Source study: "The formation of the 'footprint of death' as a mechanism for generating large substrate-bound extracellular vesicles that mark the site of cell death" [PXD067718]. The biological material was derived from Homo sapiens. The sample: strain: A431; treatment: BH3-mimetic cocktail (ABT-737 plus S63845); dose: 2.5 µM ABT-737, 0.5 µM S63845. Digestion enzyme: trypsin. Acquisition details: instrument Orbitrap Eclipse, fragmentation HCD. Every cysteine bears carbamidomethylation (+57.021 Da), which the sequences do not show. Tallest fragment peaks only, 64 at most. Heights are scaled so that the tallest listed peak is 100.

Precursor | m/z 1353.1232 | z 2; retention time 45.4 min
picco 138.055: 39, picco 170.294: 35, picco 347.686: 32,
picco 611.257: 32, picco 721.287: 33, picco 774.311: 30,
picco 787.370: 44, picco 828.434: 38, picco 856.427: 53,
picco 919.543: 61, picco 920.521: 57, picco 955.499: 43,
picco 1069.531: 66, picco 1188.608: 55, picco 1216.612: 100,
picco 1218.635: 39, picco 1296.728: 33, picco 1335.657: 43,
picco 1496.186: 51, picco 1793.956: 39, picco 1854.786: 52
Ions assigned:
611.257,y5
787.370,b14-H2O²⁺
828.434,a8
856.427,b8
955.499,b9
1069.531,b10
1216.612,b11
ID: RDTAQQGVVNFPYDDFIQCVM(ox)SV
Probability correct: 0.60
Competing matches: another sequence or form, 0.40